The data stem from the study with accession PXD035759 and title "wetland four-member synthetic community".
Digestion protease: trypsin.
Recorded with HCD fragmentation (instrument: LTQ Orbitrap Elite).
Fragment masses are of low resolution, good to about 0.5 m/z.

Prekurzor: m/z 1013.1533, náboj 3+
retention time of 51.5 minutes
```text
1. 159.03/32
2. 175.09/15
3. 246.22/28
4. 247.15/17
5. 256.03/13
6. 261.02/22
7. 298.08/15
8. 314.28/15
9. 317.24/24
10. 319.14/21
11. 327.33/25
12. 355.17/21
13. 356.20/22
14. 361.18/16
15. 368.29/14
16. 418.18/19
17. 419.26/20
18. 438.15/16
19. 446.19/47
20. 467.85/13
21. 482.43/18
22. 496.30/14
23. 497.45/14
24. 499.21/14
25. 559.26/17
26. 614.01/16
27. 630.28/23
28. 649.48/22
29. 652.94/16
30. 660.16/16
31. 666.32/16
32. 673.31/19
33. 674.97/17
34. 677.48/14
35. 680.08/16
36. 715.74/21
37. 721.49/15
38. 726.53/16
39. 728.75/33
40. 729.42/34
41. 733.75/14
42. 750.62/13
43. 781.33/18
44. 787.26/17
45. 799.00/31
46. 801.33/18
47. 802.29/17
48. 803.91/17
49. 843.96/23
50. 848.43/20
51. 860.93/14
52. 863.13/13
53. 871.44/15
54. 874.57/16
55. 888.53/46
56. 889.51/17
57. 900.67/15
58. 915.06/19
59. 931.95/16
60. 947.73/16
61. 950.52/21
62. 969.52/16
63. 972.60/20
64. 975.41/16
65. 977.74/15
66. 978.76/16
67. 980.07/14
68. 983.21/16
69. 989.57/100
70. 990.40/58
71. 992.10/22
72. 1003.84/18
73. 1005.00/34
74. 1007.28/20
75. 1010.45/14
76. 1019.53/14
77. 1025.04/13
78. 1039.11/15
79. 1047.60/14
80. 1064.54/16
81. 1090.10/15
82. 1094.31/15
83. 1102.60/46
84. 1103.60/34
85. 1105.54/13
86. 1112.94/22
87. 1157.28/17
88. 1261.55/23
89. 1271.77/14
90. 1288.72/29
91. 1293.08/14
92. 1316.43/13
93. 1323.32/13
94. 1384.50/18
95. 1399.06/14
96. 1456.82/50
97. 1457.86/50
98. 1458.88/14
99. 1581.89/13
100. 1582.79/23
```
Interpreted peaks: 159.03 = imm. W, 175.09 = y1, 246.22 = y2, 317.24 = y3, 319.14 = b3, 418.18 = b4, 446.19 = y4, 559.26 = y5, 801.33 = y7, 871.44 = y8-NH3, 888.53 = y8, 889.51 = y8 isotope, 989.57 = y9, 990.40 = y9 isotope, 1007.28 = p-H2O+++, 1025.04 = b19++, 1102.60 = y10, 1103.60 = y10 isotope, 1105.54 = b11-NH3, 1288.72 = y11, 1456.82 = y13, 1457.86 = y13 isotope
Best match: GNFVSNGEFGIQAMEPAWITSNQIEAAR (very strong, 99%)
Modified residues: none; Chemical formula: C133H201N37O43S; Monoisotopic mass: 3036.4400 Da; Matched intensity: 34%; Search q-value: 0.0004; Source protein: Large ribosomal subunit protein uL16 (rplP, B8I7Y6); Taxon: Ruminiclostridium cellulolyticum; Residues the ladder does not order: G1-F3, S5-E15, P16-A17, N22-Q23